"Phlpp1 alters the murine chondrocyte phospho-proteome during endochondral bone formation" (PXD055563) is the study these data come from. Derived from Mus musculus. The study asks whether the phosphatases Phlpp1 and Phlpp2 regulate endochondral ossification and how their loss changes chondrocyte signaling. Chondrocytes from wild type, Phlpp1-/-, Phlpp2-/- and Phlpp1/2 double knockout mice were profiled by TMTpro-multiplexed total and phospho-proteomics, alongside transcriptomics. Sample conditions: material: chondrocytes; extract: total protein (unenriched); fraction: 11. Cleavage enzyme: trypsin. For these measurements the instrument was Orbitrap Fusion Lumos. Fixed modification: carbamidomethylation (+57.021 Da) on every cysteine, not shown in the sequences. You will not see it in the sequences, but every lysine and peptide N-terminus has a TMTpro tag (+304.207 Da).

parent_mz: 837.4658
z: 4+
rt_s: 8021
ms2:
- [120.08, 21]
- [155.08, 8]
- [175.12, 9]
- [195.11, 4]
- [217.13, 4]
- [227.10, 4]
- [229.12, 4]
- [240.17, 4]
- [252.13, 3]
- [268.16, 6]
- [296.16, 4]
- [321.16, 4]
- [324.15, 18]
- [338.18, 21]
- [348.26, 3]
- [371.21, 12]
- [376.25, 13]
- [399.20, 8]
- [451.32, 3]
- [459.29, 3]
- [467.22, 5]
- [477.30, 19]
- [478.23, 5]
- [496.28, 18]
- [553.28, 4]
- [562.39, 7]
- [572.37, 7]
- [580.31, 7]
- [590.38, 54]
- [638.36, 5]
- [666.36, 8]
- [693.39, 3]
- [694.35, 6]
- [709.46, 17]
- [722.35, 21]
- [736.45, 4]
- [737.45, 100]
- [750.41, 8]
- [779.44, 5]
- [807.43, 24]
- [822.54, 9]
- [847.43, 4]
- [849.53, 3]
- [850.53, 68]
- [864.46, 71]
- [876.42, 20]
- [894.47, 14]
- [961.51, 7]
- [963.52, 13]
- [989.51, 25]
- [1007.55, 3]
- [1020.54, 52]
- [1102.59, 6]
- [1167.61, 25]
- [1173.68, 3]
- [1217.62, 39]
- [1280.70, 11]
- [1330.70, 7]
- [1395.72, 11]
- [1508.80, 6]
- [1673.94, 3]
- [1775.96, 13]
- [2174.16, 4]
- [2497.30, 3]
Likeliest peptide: ATLFLPPEPGPFPGIIDLFGVGGGLLEYR
Est. probability: 99%
Close rivals: n/a
Backbone bonds with an ion: 21 of 28
Assignments:
y1: 175.12
y2: 338.18
y3: 467.22
y4: 580.31
y5: 693.39
y6: 750.41
y7: 807.43
y8: 864.46
y9: 963.52
y10: 1020.54
y11: 1167.61
y12: 1280.70
y13: 1395.72
y14: 1508.80
y17: 1775.96
y21: 2174.16
y24: 2497.30
b1: 376.25
b2: 477.30
b3: 590.38
b4: 737.45
b5: 850.53
b8: 1173.68
y2-NH3: 321.16
y8-NH3: 847.43
b2-H2O: 459.29
b3-H2O: 572.37
a1: 348.26
a3: 562.39
a4: 709.46
a5: 822.54
int(PG): 155.08
int(PP): 195.11
int(PE): 227.10
int(ID): 229.12
int(PGP): 252.13
int(PGI): 268.16
int(PPE): 324.15
int(PGPF): 399.20
int(PPEPG): 478.23
int(PGIID): 496.28
int(PGPFPG): 553.28
F immonium: 120.08